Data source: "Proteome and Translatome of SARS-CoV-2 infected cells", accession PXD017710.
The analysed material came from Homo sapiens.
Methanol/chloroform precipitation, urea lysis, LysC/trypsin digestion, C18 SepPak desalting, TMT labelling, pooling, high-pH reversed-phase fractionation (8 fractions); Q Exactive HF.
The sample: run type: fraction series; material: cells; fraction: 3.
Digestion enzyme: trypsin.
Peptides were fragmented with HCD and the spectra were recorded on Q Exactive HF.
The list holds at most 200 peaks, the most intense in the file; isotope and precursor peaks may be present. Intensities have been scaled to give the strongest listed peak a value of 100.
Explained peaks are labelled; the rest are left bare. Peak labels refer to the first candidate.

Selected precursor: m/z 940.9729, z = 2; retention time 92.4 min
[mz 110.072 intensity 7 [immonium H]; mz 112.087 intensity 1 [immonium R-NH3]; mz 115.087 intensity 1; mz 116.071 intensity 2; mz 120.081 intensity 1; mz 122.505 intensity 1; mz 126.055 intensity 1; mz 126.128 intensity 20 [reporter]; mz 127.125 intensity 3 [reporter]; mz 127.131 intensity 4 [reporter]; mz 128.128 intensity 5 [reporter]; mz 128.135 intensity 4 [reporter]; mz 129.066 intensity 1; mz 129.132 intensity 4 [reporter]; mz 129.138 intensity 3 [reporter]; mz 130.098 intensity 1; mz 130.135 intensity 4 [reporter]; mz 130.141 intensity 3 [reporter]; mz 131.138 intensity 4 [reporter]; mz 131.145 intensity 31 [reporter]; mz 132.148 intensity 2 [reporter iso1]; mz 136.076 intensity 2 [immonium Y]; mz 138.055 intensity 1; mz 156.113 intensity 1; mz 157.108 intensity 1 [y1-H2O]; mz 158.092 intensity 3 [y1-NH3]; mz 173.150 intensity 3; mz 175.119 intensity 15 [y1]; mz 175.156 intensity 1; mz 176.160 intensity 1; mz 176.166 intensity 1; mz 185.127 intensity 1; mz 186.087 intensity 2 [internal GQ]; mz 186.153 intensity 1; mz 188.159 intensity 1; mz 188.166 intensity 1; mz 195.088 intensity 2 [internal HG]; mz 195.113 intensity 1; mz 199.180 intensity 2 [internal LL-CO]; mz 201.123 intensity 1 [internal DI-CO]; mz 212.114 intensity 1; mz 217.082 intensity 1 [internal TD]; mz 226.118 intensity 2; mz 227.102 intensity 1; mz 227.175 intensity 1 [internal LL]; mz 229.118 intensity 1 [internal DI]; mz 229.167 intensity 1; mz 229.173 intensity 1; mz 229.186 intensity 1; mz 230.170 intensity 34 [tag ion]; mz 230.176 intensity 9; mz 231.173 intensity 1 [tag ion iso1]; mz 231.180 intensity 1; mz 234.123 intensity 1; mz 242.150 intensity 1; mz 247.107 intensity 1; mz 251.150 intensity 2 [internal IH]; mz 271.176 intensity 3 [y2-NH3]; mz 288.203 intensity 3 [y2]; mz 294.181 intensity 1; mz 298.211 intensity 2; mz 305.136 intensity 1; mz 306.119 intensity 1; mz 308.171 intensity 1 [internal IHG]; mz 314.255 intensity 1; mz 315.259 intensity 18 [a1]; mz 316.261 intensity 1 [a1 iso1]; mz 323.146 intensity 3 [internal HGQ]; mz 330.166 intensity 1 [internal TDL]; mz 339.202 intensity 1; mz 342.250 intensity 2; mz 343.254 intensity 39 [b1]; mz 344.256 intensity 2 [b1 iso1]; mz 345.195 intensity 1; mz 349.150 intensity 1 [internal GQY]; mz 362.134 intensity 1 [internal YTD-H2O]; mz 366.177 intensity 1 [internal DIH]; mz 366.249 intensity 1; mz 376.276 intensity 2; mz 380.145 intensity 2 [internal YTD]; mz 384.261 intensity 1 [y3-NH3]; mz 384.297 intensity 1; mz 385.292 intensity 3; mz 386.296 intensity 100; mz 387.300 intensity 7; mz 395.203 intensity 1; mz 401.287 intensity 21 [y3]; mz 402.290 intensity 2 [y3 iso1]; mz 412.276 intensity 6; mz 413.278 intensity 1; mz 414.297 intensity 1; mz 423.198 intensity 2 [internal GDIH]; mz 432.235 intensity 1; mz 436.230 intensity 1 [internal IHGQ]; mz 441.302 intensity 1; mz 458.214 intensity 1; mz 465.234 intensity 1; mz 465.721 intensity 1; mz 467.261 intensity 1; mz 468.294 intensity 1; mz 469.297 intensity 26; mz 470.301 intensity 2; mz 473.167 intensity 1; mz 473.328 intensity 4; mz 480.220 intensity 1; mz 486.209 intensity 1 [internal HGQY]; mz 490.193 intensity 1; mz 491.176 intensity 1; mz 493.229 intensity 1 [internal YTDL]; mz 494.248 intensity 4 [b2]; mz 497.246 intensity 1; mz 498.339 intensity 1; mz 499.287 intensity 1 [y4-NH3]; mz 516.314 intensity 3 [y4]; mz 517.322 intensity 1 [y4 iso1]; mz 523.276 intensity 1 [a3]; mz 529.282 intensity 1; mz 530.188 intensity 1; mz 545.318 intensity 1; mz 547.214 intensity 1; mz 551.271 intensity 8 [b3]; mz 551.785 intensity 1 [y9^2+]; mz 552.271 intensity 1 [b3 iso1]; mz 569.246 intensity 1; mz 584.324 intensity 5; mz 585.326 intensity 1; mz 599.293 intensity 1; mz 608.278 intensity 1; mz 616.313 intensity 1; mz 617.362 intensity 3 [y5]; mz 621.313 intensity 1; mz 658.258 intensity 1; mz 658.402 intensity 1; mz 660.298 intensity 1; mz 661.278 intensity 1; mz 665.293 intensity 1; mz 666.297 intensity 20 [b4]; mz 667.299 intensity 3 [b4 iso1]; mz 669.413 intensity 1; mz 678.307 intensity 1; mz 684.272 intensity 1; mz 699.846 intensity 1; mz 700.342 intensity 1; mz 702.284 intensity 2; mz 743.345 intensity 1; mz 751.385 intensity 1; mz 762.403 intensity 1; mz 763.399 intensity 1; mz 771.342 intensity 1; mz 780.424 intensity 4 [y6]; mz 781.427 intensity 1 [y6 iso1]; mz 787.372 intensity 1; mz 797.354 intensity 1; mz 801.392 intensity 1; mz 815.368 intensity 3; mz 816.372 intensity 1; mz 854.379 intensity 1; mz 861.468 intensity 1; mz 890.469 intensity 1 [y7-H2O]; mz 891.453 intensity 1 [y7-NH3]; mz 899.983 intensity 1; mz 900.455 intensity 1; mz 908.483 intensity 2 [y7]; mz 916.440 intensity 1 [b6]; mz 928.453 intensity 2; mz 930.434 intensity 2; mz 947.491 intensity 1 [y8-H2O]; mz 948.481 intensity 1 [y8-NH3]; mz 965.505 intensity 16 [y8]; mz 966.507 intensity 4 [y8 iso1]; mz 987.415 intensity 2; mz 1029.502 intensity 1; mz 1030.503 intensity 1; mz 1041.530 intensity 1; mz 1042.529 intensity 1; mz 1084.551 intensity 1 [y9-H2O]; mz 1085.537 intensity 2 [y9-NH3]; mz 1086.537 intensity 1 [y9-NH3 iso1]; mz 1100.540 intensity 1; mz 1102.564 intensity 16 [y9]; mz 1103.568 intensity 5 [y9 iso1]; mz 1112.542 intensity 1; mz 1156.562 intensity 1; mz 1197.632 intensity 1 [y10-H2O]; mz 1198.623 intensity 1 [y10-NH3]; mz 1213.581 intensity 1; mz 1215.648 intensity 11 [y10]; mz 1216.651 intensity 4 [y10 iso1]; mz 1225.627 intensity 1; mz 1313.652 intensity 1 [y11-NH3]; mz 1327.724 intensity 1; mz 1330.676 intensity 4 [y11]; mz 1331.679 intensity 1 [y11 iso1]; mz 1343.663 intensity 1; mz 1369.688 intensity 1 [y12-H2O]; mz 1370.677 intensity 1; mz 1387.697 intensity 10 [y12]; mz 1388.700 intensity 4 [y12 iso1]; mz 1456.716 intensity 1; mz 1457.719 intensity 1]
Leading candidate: (+229.16)-IC(+47.98)GDIHGQYTDLLR - highly likely
Modified residues: a TMT 6/10/11-plex tag on the N-terminus and trioxidation on C2
Monoisotopic mass: 1879.9301 Da
Precursor mass error: +0.6 ppm
Backbone bonds with an ion: 13 of 13
Species: Homo sapiens
Observed mass: 1879.931 Da
Stretches of unproven order: none